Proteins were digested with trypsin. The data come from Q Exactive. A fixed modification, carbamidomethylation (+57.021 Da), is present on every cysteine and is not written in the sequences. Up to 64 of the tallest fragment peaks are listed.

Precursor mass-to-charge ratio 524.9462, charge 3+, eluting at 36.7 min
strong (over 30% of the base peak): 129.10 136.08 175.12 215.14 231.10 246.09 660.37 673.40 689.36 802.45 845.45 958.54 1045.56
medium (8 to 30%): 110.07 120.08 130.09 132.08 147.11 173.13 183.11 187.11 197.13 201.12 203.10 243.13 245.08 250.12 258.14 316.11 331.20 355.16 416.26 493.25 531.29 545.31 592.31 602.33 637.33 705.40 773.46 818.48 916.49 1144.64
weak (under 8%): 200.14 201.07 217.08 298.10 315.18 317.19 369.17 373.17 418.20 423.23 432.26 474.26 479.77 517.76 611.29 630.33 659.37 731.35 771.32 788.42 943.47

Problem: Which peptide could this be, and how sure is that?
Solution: {"LEADVSLGDKEVAAR": "99%"}

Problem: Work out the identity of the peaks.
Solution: y(10) (1045.56), y(8) (845.45), y(1) (175.12), a(2) (215.14), y(6) (673.40), y(9) (958.54), y(11) (1144.64), y(5) (545.31), b(2) (243.13), int. DKE-H2O (355.16), y(4) (416.26), int. EAD (316.11), int. SLG (258.14), y(7) (788.42), int. EAD-H2O (298.10), y(12)++ (630.33), y(9)++ (479.77), int. DKE (373.17), y(8)++ (423.23), y(3) (317.19)

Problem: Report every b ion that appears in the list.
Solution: b2.